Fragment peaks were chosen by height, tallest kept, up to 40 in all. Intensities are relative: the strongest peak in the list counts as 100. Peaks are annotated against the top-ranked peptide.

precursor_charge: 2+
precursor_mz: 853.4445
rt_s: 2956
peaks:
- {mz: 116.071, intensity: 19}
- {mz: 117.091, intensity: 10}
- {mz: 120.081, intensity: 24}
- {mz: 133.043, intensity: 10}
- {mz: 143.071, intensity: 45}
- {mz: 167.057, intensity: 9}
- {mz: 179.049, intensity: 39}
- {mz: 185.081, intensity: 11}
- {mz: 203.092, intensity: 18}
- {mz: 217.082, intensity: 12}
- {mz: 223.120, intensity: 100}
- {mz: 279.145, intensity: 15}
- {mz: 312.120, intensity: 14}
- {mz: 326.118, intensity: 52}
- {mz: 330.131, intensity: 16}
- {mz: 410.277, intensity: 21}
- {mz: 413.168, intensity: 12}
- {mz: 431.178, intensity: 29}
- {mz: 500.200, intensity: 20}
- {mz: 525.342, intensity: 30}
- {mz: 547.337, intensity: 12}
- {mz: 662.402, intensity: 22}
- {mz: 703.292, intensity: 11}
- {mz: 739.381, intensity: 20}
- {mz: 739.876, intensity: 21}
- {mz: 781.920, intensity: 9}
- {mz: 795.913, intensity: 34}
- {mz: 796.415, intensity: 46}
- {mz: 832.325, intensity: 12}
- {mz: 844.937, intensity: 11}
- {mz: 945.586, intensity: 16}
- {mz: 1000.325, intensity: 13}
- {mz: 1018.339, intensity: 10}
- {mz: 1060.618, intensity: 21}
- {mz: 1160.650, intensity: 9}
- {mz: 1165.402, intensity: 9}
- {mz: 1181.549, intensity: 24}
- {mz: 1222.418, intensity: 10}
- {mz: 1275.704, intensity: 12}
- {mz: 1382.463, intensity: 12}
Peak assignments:
y1 116.071
b3-H2O 312.120
b3 330.131
y4-H2O 410.277
b4-H2O 413.168
b4 431.178
b5-H2O 500.200
y5 525.342
y6 662.402
b7 703.292
b15^2+ 795.913
b15^2+ 13C 796.415
parent-NH3^2+ 844.937
y10 1060.618
b11 1181.549
y12 1275.704
Possible peptides:
#1 [Acetyl]-ATDTSQGELVHPKALP	firm
Mods: acetylation on the N-terminus | Calculated mass: 1704.8683 Da | Precursor error: +3.6 ppm | Matched intensity: 41% | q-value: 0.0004 | Order not shown by the fragments: A1-D3, S5-Q6, E8-V10, P12-L15

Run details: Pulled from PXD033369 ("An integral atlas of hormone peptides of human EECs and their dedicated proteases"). The origin of the sample is Homo sapiens. Experimental condition: genotype: wild type. No protease step here; the peptides were measured undigested. The instrument was Orbitrap Exploris 480.